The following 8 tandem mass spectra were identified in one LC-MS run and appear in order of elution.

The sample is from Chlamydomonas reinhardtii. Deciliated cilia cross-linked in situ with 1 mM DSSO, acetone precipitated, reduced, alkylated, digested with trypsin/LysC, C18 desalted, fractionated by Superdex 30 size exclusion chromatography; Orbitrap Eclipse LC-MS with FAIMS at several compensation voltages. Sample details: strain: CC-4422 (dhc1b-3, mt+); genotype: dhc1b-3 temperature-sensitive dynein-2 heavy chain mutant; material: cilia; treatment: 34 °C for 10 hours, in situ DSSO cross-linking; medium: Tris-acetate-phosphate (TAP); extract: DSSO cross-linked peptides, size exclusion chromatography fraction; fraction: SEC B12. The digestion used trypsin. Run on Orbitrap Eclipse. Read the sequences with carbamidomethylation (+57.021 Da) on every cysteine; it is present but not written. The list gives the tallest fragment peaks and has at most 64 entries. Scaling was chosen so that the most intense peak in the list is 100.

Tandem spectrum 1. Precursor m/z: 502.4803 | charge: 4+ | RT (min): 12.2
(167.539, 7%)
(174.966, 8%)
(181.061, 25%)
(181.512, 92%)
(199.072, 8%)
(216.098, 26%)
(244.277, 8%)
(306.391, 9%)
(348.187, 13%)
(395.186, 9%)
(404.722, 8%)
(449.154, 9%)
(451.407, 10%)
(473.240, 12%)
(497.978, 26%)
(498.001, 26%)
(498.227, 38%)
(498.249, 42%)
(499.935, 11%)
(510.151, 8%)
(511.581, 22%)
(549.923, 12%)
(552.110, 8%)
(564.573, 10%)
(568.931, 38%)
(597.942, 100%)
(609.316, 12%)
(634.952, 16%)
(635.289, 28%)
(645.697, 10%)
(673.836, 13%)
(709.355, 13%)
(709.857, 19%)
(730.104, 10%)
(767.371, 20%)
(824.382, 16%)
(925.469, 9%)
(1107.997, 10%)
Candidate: SQSGDDAEGRGKEEGGVGSGK
Confidence: 0.90
Mods: none; Formula: C77H127N27O36; Error: -0.8 ppm; Matched intensity: 48%
Annotated peaks: y4 348.187 | y13 2+ 609.316 | y14 2+ 673.836 | y15 2+ 709.355 | y15 3+ 473.240 | y16 3+ 511.581 | y17 2+ 824.382 | y17 3+ 549.923 | y18 3+ 568.931 | y19 3+ 597.942 | b2 216.098 | b2-NH3 199.072 | parent-H2O 4+ 497.978 | parent-NH3 4+ 498.227 | y15 2+ isotope 709.857

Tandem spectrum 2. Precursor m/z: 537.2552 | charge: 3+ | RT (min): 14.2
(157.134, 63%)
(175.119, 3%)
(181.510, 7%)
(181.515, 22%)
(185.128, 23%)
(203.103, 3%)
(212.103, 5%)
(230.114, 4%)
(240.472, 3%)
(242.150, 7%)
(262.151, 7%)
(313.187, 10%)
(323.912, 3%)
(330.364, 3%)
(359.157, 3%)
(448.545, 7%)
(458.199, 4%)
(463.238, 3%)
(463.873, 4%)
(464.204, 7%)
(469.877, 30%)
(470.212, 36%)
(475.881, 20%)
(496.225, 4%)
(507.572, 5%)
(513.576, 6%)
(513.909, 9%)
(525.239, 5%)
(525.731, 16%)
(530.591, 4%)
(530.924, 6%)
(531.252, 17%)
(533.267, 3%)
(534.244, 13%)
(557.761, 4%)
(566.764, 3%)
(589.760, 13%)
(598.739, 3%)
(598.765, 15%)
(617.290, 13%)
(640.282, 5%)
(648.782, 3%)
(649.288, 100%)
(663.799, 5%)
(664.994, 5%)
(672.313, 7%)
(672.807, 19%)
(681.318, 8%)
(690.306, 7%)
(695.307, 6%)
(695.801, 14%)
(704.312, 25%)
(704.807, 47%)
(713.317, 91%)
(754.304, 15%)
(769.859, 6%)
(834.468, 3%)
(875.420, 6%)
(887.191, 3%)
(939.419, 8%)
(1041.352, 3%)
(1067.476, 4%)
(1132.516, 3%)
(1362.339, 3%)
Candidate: ALQTEQGKSEM(ox)ESR
Confidence: 0.99
Mods: oxidation on M11; Formula: C63H108N20O27S; Error: +1.5 ppm; Matched intensity: 76%
Annotated peaks: y1 175.119 | y2 262.151 | y6 754.304 | y8 939.419 | y8 2+ 470.212 | y9 1067.476 | y9 2+ 534.244 | y10 2+ 598.765 | y11 2+ 649.288 | y12 2+ 713.317 | y12 3+ 475.881 | y13 2+ 769.859 | y13 3+ 513.576 | b2 185.128 | b3 313.187 | y6-CH4SO 690.306 | y8-CH4SO 875.420 | y9-H2O 2+ 525.239 | y9-NH3 2+ 525.731 | y10-CH4SO 1132.516 | y10-CH4SO 2+ 566.764 | y10-H2O 2+ 589.760 | y11-CH4SO 2+ 617.290 | y11-H2O 2+ 640.282 | y12-CH4SO 2+ 681.318 | y12-H2O 2+ 704.312 | y12-NH3 2+ 704.807 | b9-H2O 2+ 463.238 | a2 157.134 | parent-H2O 3+ 531.252 | internal QT-H2O 212.103 | internal QT 230.114 | internal LQ 242.150 | internal QTE 359.157 | y13 3+ isotope 513.909

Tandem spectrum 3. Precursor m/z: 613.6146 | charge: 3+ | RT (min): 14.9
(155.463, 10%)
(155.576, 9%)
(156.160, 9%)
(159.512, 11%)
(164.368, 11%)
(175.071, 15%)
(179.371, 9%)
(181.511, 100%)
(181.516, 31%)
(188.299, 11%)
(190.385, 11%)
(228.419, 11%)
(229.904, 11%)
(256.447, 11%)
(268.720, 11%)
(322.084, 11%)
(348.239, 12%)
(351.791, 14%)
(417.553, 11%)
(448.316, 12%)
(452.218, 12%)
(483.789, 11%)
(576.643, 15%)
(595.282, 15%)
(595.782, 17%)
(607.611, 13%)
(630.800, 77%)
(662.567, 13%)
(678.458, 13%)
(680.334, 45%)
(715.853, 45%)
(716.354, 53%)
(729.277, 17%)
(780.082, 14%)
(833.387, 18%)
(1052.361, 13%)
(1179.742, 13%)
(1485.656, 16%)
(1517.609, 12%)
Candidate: SSSM(ox)AVAGGTAHASSASTSR
Confidence: 0.90
Mods: oxidation on M4; Formula: C70H119N25O31S; Error: -0.3 ppm; Matched intensity: 38%
Annotated peaks: y9 2+ 452.218 | y13 2+ 595.282 | y14 2+ 630.800 | y15 2+ 680.334 | y16 2+ 715.853 | b2 175.071 | parent-H2O 3+ 607.611 | y13 2+ isotope 595.782 | y16 2+ isotope 716.354

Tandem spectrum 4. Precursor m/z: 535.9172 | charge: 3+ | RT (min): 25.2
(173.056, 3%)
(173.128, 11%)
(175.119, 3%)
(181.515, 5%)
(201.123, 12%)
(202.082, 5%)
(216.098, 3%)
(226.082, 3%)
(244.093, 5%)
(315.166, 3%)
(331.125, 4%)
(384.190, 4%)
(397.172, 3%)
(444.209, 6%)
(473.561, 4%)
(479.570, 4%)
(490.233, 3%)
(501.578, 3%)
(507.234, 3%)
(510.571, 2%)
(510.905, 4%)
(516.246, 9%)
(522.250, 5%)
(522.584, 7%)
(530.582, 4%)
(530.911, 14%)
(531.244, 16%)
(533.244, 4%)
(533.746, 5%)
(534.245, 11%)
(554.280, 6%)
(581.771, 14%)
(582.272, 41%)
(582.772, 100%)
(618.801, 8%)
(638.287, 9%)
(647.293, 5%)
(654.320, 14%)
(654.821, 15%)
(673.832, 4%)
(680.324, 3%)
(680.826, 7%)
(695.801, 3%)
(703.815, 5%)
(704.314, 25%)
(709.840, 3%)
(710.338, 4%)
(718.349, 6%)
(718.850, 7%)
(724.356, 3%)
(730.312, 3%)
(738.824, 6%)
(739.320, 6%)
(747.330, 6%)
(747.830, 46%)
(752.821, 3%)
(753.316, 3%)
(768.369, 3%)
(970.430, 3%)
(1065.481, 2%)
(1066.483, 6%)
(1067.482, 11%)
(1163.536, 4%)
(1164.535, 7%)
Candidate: ISNEPPSDMKSNMR
Confidence: 0.90
Mods: none; Formula: C64H108N20O24S2; Error: +0.7 ppm; Matched intensity: 10%
Annotated peaks: y1 175.119 | y4 507.234 | y9 1065.481 | y9 2+ 533.244 | y10 2+ 581.771 | b2 201.123 | b3 315.166 | b4 444.209 | a2 173.128

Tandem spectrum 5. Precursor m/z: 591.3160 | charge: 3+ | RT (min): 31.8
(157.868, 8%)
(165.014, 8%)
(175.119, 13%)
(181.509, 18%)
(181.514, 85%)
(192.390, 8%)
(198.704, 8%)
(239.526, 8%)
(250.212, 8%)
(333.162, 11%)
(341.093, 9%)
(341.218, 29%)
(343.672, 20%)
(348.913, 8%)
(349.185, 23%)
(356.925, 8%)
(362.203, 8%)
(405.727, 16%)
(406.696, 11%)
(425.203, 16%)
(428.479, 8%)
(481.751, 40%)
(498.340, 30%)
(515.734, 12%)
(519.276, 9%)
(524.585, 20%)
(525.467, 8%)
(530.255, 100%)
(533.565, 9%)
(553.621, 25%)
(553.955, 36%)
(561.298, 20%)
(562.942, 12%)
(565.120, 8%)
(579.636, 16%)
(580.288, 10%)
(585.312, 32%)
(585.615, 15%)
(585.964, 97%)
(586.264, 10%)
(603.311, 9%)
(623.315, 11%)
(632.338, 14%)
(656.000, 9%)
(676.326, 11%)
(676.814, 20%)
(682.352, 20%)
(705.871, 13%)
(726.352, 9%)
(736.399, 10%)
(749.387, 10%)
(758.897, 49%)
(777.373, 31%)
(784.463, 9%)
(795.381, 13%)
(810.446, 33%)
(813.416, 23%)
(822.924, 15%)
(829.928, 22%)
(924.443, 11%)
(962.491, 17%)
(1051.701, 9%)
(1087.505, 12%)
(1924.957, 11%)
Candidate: LPAREDKPELNFSQK
Confidence: 0.99
Mods: none; Formula: C78H126N22O25; Error: -0.2 ppm; Matched intensity: 28%
Annotated peaks: y3 362.203 | y5 623.315 | y6 736.399 | y8 962.491 | y8 2+ 481.751 | y10 2+ 603.311 | y14 2+ 829.928 | y14 3+ 553.621 | b6 682.352 | b7 810.446 | b7 2+ 405.727 | b11 2+ 632.338 | b12 2+ 705.871 | b13 2+ 749.387 | b14 2+ 813.416 | parent-H2O 3+ 585.312 | y14 3+ isotope 553.955
Further peaks fit a co-eluting peptide: SPHVGAHYFTDSAEVR (3+), giving y1 175.119 | y5 561.298 | y6 676.326 | y7 777.373 | y8 924.443 | y9 1087.505

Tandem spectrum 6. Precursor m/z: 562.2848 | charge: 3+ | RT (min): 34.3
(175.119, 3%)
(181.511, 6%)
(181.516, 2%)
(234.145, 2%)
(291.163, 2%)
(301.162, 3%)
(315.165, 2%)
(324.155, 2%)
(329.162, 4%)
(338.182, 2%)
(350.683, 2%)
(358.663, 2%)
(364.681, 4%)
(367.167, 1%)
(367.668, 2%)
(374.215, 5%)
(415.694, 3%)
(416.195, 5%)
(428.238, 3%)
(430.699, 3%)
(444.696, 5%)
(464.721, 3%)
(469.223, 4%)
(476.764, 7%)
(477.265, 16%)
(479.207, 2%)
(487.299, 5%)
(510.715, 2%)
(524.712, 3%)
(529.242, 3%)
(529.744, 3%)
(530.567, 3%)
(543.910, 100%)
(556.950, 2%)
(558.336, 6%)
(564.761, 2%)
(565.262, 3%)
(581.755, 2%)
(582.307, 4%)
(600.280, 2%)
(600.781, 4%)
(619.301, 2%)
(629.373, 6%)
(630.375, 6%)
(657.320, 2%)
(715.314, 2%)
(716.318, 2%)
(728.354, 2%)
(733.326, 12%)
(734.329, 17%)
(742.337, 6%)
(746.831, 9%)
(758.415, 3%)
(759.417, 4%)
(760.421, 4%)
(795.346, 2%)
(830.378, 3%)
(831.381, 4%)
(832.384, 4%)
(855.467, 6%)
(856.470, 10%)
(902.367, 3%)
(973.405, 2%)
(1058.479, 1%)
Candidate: SGRPGYDPPEAALAQR
Confidence: 0.99
Mods: none; Formula: C72H113N23O24; Error: -0.2 ppm; Matched intensity: 19%
Annotated peaks: y1 175.119 | y3 374.215 | y4 487.299 | y5 558.336 | y6 629.373 | y7 758.415 | y8 855.467 | y8 2+ 428.238 | y9 2+ 476.764 | b3 301.162 | b7 733.326 | b7 2+ 367.167 | b8 830.378 | b8 2+ 415.694 | b7-H2O 715.314

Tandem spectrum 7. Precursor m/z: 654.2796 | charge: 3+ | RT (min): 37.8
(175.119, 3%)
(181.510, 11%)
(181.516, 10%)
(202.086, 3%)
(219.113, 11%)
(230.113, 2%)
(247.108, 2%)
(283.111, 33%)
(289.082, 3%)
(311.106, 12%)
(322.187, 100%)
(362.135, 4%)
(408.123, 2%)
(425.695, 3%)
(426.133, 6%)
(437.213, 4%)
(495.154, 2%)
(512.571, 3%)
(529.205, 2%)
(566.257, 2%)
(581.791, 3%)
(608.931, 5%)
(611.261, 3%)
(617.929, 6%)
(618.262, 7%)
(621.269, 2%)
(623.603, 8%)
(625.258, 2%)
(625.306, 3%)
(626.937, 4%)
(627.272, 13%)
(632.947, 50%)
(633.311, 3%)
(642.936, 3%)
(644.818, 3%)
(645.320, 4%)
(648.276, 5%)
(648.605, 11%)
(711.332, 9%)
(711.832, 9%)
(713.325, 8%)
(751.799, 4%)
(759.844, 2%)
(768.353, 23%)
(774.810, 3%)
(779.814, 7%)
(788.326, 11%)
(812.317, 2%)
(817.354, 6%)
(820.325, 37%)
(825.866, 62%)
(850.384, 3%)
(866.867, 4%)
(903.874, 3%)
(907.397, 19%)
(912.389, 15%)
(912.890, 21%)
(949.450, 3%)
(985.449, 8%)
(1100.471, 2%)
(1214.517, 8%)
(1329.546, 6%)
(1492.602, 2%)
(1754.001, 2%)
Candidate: M(ox)YDNDGSGRVHFEDFR
Confidence: 0.99
Mods: oxidation on M1; Formula: C83H117N25O29S; Error: -0.0 ppm; Matched intensity: 71%
Annotated peaks: y1 175.119 | y2 322.187 | y3 437.213 | y3 2+ 219.113 | y4 566.257 | y5 713.325 | y6 850.384 | y6 2+ 425.695 | y7 949.450 | y9 2+ 581.791 | y10 2+ 625.306 | y12 2+ 711.332 | y13 2+ 768.353 | y13 3+ 512.571 | y14 2+ 825.866 | y15 2+ 907.397 | b2 311.106 | b3 426.133 | b14 2+ 820.325 | y11-H2O 2+ 644.818 | y13-NH3 2+ 759.844 | y14-NH3 2+ 817.354 | b2-CH4SO 247.108 | b3-CH4SO 362.135 | b3-H2O 408.123 | a2 283.111 | parent-CH4SO 3+ 632.947 | parent-H2O 3+ 648.276 | parent-NH3 3+ 648.605 | internal HFED 529.205 | y11-H2O 2+ isotope 645.320 | y12 2+ isotope 711.832

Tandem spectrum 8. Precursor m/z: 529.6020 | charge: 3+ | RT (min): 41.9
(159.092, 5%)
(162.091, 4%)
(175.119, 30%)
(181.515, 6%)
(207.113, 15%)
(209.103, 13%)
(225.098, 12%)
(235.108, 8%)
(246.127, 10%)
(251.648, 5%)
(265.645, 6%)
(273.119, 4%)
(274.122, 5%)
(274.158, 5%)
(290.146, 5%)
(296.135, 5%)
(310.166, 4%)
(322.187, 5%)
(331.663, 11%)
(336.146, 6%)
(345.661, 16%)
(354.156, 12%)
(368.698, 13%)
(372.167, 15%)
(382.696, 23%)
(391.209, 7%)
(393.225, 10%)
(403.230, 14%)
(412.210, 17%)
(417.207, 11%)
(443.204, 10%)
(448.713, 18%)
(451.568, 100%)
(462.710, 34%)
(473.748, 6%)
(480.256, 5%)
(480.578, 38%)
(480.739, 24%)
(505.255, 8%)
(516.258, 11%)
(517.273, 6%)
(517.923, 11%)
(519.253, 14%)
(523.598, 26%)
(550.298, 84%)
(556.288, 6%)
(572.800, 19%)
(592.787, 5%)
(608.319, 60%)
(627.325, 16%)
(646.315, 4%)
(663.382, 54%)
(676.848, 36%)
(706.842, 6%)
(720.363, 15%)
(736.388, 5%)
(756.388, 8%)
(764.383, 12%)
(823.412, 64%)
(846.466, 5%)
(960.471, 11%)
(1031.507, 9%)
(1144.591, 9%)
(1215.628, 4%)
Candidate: FSHALAHCIFLDR
Confidence: 0.99
Mods: only the fixed ones; Formula: C72H107N21O18S; Error: +1.1 ppm; Matched intensity: 84%
Annotated peaks: y1 175.119 | y2 290.146 | y3 403.230 | y4 550.298 | y5 663.382 | y6 823.412 | y6 2+ 412.210 | y7 960.471 | y7 2+ 480.739 | y8 1031.507 | y8 2+ 516.258 | y9 1144.591 | y9 2+ 572.800 | y10 1215.628 | y10 2+ 608.319 | y11 2+ 676.848 | y11 3+ 451.568 | y12 2+ 720.363 | y12 3+ 480.578 | b2 235.108 | b3 372.167 | b4 443.204 | b5 556.288 | b6 627.325 | b7 764.383 | b7 2+ 382.696 | b8 2+ 462.710 | b9 2+ 519.253 | b10 2+ 592.787 | b12 2+ 706.842 | y2-NH3 273.119 | b3-H2O 354.156 | a2 207.113 | a7 736.388 | parent-H2O 3+ 523.598 | internal HA 209.103 | internal SH 225.098 | internal CI-CO 246.127 | internal CI 274.122 | internal SHA 296.135 | internal HAL 322.187 | internal HALA 393.225